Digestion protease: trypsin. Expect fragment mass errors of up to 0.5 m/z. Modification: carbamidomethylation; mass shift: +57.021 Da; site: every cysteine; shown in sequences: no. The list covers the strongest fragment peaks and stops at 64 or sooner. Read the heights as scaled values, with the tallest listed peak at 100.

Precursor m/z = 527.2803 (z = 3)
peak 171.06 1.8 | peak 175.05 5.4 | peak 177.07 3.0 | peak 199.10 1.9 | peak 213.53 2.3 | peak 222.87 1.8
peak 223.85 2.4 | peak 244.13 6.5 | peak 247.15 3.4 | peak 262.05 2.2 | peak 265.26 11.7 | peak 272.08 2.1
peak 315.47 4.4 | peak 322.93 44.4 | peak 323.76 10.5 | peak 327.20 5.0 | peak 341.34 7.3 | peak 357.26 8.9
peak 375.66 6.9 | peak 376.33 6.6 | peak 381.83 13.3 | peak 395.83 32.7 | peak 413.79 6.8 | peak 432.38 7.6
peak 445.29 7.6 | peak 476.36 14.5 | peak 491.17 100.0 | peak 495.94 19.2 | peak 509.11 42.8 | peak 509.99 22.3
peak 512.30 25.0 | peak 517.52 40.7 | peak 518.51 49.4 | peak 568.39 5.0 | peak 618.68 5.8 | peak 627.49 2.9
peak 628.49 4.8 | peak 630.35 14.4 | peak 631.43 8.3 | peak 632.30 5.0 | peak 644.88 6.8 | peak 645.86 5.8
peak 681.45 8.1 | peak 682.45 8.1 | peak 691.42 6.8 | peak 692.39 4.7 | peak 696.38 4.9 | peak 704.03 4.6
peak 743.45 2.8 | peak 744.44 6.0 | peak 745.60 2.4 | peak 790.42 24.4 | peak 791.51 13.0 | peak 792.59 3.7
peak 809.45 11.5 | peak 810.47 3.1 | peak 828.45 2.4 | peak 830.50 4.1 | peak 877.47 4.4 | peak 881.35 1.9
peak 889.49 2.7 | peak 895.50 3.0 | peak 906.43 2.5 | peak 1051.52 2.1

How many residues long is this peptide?
14 residues long.

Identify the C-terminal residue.
Arginine (R)

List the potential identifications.
1. YKKGDVVCTPSGIR, probability 0.99

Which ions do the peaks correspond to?
517.52  b_9-H2O^2
395.83  y_7^2 or b_7^2
512.30  y_5-NH3
790.42  y_7 or b_7
630.35  y_6
265.26  y_5^2
432.38  y_4
445.29  y_8^2
644.88  y_12^2
691.42  b_6
175.05  y_1
327.20  y_3-H2O
889.49  y_8
1051.52  b_9